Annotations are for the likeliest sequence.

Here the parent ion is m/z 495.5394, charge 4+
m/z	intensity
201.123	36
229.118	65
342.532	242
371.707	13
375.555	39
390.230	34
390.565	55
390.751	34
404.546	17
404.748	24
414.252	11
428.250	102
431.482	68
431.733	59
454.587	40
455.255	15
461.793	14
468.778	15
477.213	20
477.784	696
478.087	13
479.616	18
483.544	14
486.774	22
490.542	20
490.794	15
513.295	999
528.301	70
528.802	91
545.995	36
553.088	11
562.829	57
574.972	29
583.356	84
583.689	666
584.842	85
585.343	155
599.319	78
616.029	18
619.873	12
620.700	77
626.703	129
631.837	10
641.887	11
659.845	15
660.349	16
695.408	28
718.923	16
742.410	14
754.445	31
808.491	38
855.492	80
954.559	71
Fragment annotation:
y_9^3	342.532
b_8^2	371.707
y_10^3	375.555
b_9^2	428.250
b_10-H2O^2	468.778
b_10^2	477.784
y_9^2	513.295
y_10^2	562.829
y_18^3	626.703
b_8	742.410
b_9	855.492
b_10	954.559
Potential peptides: {"TGVKAVDALVPIGRGQREL": "uncertain"}

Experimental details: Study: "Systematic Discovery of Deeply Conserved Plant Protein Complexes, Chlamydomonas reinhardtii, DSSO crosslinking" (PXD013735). Organism of origin: Chlamydomonas reinhardtii. Recorded for this sample: run type: fraction series; strain: UTEX 90; material: whole-cell native extract; treatment: DSSO crosslinking (0.5 mM, 1 hour); extract: size exclusion chromatography fraction of native extract; fraction: SEC fraction 19. Protease for the digest: chymotrypsin. Instrument used: Orbitrap Fusion Lumos. Fragmentation used: CID.